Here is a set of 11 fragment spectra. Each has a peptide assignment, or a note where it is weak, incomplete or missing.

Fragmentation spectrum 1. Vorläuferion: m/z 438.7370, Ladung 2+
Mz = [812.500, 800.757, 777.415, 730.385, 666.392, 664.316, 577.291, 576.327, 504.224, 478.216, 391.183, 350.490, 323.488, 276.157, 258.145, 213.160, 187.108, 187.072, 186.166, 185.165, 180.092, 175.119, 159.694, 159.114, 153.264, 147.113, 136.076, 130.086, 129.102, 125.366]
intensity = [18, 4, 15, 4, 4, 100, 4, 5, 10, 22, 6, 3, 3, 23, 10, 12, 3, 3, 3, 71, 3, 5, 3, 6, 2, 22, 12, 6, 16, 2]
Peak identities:
- 147.113: y_1 +K
- 276.157: y_2 +E
- 391.183: y_3 +D
- 478.216: y_4 +S
- 664.316: y_6 +SV
- 213.160: b_2 +VI
- 129.102: y_1-H2O
- 130.086: y_1-NH3
- 258.145: y_2-H2O
- 185.165: a_2
- 159.114: internal SV-CO
- 187.108: internal SV
What it could be:
1) VISVSDEK (95%)
Modified residues: none
Formula: C37H65N9O15
Intensity explained: 74%
From protein: 5'-3' exoribonuclease 1 (LOC113502334, A0A7E5WHN5)

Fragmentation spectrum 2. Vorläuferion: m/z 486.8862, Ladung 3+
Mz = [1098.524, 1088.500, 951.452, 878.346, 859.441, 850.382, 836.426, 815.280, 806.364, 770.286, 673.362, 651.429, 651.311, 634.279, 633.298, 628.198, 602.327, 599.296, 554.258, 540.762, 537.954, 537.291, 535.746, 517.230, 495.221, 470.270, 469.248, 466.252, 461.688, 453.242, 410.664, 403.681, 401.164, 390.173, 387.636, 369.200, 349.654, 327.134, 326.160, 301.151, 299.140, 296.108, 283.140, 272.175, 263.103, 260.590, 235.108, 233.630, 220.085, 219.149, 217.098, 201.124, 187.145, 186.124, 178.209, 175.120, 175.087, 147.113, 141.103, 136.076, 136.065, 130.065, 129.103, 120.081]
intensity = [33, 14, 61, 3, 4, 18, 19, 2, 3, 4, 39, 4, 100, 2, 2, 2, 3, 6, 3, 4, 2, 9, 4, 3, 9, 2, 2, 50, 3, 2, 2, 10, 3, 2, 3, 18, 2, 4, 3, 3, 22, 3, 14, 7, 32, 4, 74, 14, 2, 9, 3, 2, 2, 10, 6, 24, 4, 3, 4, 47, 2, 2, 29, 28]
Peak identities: no ion series assigned
What it could be: not identified

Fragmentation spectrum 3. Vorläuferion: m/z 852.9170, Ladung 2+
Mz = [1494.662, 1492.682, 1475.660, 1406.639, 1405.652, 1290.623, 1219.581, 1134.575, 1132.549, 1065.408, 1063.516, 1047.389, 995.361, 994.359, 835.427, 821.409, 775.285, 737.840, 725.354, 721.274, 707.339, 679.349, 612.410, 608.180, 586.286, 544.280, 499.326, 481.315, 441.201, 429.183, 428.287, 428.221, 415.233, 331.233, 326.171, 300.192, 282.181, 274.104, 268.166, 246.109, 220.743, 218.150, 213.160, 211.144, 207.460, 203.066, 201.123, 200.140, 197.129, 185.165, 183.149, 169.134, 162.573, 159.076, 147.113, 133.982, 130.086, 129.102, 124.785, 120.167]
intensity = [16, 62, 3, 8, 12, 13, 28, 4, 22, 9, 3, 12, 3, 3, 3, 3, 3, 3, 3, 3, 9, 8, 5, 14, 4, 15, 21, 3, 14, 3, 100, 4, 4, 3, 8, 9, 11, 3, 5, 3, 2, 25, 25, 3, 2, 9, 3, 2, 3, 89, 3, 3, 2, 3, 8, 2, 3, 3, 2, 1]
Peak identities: no ion series assigned
What it could be: no reliable match

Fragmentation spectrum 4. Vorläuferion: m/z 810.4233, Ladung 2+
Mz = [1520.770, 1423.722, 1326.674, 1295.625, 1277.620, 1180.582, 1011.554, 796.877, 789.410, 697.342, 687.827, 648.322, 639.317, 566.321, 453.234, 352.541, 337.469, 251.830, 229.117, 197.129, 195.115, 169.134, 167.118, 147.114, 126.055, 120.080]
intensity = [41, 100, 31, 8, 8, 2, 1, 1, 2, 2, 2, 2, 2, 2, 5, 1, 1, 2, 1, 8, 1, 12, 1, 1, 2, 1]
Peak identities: no ion series assigned
What it could be: none found

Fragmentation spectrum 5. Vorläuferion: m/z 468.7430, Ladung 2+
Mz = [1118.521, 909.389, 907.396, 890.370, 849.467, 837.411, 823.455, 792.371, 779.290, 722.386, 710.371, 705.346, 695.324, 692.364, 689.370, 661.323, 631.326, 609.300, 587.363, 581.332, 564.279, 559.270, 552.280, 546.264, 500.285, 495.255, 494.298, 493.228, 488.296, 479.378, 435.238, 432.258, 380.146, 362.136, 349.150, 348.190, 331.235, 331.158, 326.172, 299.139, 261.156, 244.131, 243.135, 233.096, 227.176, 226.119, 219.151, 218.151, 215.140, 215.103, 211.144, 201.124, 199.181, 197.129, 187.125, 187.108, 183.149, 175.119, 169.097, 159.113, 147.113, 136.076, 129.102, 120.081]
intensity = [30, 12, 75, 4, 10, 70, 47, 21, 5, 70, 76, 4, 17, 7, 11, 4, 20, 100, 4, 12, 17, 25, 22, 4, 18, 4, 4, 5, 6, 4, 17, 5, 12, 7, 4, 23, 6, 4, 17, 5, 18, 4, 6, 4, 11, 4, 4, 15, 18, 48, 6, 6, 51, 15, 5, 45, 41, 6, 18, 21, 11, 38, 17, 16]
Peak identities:
- 147.113: y_1 +K
- 261.156: y_2 +N
- 348.190: y_3 +S
- 495.255: y_4 +F
- 552.280: y_5 +G
- 609.300: y_6 +G
- 722.386: y_7 +L
- 837.411: y_8 +D
- 215.103: b_2 +VD
- 129.102: y_1-H2O
- 244.131: y_2-NH3
- 331.158: y_3-NH3
- 187.108: a_2
- 349.150: internal FSN
- 120.081: F immonium
What it could be:
1) VDLGGFSNK (99%)
Modified residues: none
Formula: C41H65N11O14
Intensity explained: 37%
From protein: Aspartic and glutamic acid-rich protein-like isoform X1 (LOC113499511, A0A7E5W6F6)

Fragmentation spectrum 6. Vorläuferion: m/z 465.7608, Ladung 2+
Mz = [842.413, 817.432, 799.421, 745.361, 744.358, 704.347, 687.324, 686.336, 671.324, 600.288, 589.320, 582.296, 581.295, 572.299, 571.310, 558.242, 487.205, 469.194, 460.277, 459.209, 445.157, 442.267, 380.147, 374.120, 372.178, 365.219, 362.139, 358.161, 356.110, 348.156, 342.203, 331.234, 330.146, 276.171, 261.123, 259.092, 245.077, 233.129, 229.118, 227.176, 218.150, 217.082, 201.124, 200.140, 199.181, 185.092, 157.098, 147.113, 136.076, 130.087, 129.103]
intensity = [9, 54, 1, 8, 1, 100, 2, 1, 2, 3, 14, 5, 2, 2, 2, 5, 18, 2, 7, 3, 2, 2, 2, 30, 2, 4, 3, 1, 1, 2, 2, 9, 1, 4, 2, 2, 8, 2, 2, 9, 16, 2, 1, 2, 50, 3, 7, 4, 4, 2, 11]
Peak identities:
- 147.113: y_1 +K
- 218.150: y_2 +A
- 331.234: y_3 +I
- 460.277: y_4 +E
- 589.320: y_5 +E
- 704.347: y_6 +D
- 817.432: y_7 +L
- 227.176: b_2 +LL
- 342.203: b_3 +D
- 600.288: b_5 +EE
- 129.103: y_1-H2O
- 130.087: y_1-NH3
- 200.140: y_2-H2O
- 201.124: y_2-NH3
- 442.267: y_4-H2O
- 571.310: y_5-H2O
- 572.299: y_5-NH3
- 686.336: y_6-H2O
- 687.324: y_6-NH3
- 799.421: y_7-H2O
- 199.181: a_2
- 217.082: internal DE-CO
- 229.118: internal LD
- 245.077: internal DE
- 259.092: internal EE
- 356.110: internal DEE-H2O
- 358.161: internal LDE
- 372.178: internal EEI
- 374.120: internal DEE
- 487.205: internal LDEE
What it could be:
1) LLDEEIAK (99%)
Modified residues: none
Formula: C41H71N9O15
Intensity explained: 83%

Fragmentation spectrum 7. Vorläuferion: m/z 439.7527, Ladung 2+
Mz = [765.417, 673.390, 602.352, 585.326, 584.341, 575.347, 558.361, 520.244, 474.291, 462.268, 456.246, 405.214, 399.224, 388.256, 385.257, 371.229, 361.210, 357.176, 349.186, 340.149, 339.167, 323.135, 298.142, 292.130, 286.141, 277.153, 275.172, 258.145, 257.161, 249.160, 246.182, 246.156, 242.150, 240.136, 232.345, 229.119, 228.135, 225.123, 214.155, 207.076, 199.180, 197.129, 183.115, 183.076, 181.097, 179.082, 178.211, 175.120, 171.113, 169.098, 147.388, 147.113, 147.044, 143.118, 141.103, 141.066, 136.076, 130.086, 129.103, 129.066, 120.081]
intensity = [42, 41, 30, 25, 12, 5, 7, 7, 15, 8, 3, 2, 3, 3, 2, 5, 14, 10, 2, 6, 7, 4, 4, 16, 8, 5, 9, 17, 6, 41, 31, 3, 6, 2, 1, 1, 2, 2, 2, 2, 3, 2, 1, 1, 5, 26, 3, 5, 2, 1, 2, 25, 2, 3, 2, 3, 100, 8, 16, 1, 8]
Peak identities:
- 147.113: y_1 +K
- 246.182: y_2 +V
- 361.210: y_3 +D
- 474.291: y_4 +L
- 602.352: y_5 +Q
- 765.417: y_6 +Y
- 277.153: b_2 +LY
- 405.214: b_3 +Q
- 129.103: y_1-H2O
- 130.086: y_1-NH3
- 584.341: y_5-H2O
- 585.326: y_5-NH3
- 249.160: a_2
- 214.155: internal QL-CO
- 229.119: internal LD
- 242.150: internal QL
- 292.130: internal YQ
- 357.176: internal QLD
- 456.246: internal QLDV
- 520.244: internal YQLD
- 136.076: Y immonium
What it could be:
1) LYQLDVK (95%)
Modified residues: none
Formula: C41H67N9O12
Intensity explained: 65%

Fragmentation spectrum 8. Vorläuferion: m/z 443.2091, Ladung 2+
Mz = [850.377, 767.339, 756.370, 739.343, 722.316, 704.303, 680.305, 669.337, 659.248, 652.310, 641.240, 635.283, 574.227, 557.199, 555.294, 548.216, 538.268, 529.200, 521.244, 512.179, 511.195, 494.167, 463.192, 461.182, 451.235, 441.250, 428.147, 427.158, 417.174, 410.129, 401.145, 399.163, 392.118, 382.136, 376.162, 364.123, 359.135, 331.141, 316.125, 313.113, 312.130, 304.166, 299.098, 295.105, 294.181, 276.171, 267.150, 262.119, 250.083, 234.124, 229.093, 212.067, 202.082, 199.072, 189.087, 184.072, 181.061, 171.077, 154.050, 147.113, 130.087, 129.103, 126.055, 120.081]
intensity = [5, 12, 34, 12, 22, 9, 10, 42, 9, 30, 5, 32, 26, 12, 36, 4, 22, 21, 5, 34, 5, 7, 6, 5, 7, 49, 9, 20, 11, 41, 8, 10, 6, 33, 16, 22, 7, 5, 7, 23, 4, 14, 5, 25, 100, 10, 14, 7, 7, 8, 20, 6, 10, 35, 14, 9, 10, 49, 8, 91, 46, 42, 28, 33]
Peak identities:
- 147.113: y_1 +K
- 294.181: y_2 +F
- 441.250: y_3 +F
- 555.294: y_4 +N
- 669.337: y_5 +N
- 756.370: y_6 +S
- 129.103: y_1-H2O
- 130.087: y_1-NH3
- 276.171: y_2-H2O
- 538.268: y_4-NH3
- 652.310: y_5-NH3
- 739.343: y_6-NH3
- 199.072: b_2-H2O
- 313.113: b_3-H2O
- 427.158: b_4-H2O
- 428.147: b_4-NH3
- 574.227: b_5-H2O
- 189.087: a_2
- 184.072: internal SN-H2O
- 202.082: internal SN
- 229.093: internal NN
- 234.124: internal NF-CO
- 262.119: internal NF
- 316.125: internal SNN
- 376.162: internal NNF
- 463.192: internal SNNF
- 120.081: F immonium
What it could be:
1) ESNNFFK (99%)
Modified residues: none
Formula: C40H56N10O13
Intensity explained: 59%

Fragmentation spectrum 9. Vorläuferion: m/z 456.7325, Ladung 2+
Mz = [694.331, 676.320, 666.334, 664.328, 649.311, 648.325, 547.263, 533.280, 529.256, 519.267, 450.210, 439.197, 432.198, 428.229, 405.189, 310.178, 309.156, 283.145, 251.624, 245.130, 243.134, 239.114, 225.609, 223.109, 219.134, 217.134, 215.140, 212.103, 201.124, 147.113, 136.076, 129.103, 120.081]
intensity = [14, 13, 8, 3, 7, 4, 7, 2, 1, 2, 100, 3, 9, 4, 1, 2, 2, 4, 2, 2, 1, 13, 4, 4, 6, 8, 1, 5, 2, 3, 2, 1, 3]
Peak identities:
- 219.134: y_2 +LS
- 239.114: b_2 +HT
- 450.210: b_4 +PN
- 225.609: b_4++
- 547.263: b_5 +P
- 694.331: b_6 +F
- 201.124: y_2-H2O
- 432.198: b_4-H2O
- 529.256: b_5-H2O
- 676.320: b_6-H2O
- 519.267: a_5
- 666.334: a_6
- 212.103: internal PN
- 217.134: internal PF-CO
- 245.130: internal PF
- 309.156: internal PNP
- 120.081: F immonium
What it could be:
1) HTPNPFLS (65%)

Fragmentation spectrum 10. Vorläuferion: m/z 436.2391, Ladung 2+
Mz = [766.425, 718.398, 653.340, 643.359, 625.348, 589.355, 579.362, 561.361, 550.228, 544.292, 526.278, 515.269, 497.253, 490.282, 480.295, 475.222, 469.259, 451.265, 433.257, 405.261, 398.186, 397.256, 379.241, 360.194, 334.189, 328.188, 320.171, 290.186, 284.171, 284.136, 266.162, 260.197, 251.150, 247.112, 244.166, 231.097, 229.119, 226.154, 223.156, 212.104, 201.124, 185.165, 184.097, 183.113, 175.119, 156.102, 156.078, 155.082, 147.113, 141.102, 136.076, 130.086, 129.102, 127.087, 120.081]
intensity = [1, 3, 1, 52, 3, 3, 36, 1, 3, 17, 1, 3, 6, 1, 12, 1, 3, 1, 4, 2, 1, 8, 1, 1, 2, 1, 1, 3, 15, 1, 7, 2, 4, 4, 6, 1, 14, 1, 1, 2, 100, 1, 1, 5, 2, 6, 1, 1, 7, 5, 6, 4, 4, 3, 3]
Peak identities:
- 147.113: y_1 +K
- 284.171: y_2 +H
- 397.256: y_3 +L
- 544.292: y_4 +M[Oxidation]
- 643.359: y_5 +V
- 229.119: b_2 +DI
- 328.188: b_3 +V
- 475.222: b_4 +M[Oxidation]
- 129.102: y_1-H2O
- 130.086: y_1-NH3
- 266.162: y_2-H2O
- 480.295: y_4-CH4SO
- 526.278: y_4-H2O
- 579.362: y_5-CH4SO
- 201.124: a_2
- 223.156: internal LH-CO
- 247.112: internal VM[Oxidation]
- 251.150: internal LH
- 360.194: internal IVM[Oxidation]
- 398.186: internal M[Oxidation]LH
- 497.253: internal VM[Oxidation]LH
What it could be:
1) DIVM[Oxidation]LHK (85%)
Modified residues: oxidation on M4
Formula: C38H66N10O11S
Intensity explained: 78%

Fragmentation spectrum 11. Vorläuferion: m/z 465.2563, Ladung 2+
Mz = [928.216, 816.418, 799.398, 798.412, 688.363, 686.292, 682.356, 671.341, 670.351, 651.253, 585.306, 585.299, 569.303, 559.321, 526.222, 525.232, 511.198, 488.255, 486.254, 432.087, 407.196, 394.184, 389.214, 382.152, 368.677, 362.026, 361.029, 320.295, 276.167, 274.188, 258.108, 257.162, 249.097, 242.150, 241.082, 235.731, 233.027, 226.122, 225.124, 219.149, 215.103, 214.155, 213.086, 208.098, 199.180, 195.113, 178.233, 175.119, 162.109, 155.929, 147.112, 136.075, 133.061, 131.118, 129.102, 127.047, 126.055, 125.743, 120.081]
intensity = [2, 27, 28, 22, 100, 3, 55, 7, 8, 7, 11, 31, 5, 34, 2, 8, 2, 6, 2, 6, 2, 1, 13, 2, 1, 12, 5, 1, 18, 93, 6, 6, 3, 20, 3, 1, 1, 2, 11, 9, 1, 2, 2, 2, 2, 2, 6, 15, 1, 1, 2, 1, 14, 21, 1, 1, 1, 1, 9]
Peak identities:
- 175.119: y_1 +R
- 274.188: y_2 +V
- 389.214: y_3 +D
- 559.321: y_5 +AV
- 688.363: y_6 +E
- 816.418: y_7 +Q
- 242.150: b_2 +IQ
- 257.162: y_2-NH3
- 670.351: y_6-H2O
- 671.341: y_6-NH3
- 798.412: y_7-H2O
- 799.398: y_7-NH3
- 225.124: b_2-NH3
- 214.155: a_2
- 215.103: internal VD
- 258.108: internal QE
What it could be:
1) IQEAVDVR (95%)
Modified residues: none
Formula: C39H68N12O14
Intensity explained: 59%
From protein: BRISC complex subunit FAM175B-like (LOC113497959, A0A7E5VZ35)

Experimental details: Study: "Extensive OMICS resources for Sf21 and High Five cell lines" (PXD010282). Species listed for the study: Spodoptera frugiperda and Trichoplusia ni. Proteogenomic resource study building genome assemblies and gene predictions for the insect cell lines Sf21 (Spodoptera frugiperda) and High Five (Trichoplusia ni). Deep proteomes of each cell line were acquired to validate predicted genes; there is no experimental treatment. For digestion, trypsin was used. Fragment m/z values are singly charged equivalents where a charge could be assigned, and as recorded otherwise.